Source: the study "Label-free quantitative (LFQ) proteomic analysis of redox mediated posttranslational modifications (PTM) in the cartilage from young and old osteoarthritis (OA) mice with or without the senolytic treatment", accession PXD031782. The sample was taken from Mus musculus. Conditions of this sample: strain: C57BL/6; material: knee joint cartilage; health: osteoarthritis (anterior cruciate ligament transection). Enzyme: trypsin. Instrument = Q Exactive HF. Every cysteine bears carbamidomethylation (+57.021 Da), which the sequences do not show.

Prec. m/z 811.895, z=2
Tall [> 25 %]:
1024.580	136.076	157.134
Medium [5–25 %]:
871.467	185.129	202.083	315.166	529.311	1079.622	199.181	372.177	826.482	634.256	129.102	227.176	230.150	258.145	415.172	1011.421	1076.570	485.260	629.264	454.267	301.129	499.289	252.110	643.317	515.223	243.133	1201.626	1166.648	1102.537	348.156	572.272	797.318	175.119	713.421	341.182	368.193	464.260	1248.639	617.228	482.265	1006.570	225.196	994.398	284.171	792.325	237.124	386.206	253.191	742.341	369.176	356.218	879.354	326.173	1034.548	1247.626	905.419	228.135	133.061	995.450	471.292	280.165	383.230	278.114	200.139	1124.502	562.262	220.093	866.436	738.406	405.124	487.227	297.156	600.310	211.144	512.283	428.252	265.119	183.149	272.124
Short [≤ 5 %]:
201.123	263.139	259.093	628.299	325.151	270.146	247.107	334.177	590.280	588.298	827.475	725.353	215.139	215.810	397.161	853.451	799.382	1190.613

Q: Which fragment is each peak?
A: 133.061 is y1 +N, 220.093 is y2 +S, 634.256 is y5 +HNY, 797.318 is y6 +Y, 1011.421 is y8 +DV, 1124.502 is y9 +I, 185.129 is b2 +AL, 386.206 is b4 +SN, 499.289 is b5 +L, 826.482 is b8 +IDV, 202.083 is y2-H2O, 617.228 is y5-NH3, 879.354 is y7-NH3, 994.398 is y8-NH3, 368.193 is b4-H2O, 369.176 is b4-NH3, 482.265 is b5-NH3, 157.134 is a2, 471.292 is a5, 297.156 is internal LSN-H2O, 315.166 is internal LSN, 415.172 is internal YHN, 428.252 is internal LSNL, 515.223 is internal DVYH, 136.076 is imm. Y

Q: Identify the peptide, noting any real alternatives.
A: ALSNLIDVYHNYSN (99%)

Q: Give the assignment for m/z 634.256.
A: m/z 634.256 corresponds to y5, i.e. the last 5 residues (HNYSN), charge 1+.